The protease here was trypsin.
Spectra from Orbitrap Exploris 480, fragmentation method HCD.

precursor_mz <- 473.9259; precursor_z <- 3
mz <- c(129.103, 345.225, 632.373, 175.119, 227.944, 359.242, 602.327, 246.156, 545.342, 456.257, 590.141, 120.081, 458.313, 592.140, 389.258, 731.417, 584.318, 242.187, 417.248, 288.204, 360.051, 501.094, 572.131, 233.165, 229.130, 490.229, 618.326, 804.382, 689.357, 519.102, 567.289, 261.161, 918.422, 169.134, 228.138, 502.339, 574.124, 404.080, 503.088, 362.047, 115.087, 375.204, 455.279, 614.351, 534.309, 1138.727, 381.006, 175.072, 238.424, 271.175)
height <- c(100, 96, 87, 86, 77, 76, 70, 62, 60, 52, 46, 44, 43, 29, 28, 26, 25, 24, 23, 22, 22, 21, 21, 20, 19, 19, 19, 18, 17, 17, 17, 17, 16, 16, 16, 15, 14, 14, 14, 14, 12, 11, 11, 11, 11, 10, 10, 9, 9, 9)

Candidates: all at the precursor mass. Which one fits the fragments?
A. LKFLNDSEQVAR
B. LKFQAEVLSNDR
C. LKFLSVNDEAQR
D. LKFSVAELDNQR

Answer: A

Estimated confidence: 99%
Interpreted peaks: 120.081 is Imm-F, 175.119 is y1, 229.130 is y2-NH3, 242.187 is b2, 246.156 is y2, 345.225 is y3, 375.204 is internal-FLN, 389.258 is b3, 456.257 is y4-NH3, 490.229 is internal-FLND, 502.339 is b4, 584.318 is y5-H2O, 602.327 is y5, 689.357 is y6, 731.417 is b6, 804.382 is y7, 918.422 is y8